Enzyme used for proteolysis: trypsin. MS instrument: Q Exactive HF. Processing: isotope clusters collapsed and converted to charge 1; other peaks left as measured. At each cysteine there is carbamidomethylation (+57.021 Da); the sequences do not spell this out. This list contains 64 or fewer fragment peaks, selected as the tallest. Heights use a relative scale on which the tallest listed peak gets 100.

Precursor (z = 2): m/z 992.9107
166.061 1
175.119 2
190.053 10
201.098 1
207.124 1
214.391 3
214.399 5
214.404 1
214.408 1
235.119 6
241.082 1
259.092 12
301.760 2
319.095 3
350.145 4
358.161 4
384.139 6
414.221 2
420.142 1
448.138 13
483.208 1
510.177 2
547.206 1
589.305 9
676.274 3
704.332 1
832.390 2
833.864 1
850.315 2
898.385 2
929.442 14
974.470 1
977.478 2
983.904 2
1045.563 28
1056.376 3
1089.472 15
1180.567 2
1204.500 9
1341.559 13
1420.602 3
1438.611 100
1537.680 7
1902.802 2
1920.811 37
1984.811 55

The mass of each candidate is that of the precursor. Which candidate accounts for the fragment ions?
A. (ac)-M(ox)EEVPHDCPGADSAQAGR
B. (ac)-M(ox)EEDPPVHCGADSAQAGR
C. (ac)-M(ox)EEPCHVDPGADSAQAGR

(ac)-M(ox)EEVPHDCPGADSAQAGR, labeled A. Matched b and y ion counts: 17 for A, 10 for B and 12 for C.

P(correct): 99%
Ions assigned:
175.119	y1
190.053	b1
207.124	PH-CO internal
235.119	PH internal
241.082	EE-H2O internal
259.092	EE internal
319.095	b2
350.145	PHD internal
358.161	EEV internal
384.139	b3-CH4SO
420.142	a3
448.138	b3
483.208	b4-CH4SO
510.177	PHDC internal
547.206	b4
589.305	y6
704.332	y7
832.390	y9
833.864	y16 2+
898.385	y17 2+
929.442	y10
983.904	parent-H2O 2+
1056.376	b8
1089.472	y11
1204.500	y12
1341.559	y13
1420.602	y14-H2O
1438.611	y14
1537.680	y15
1984.811	parent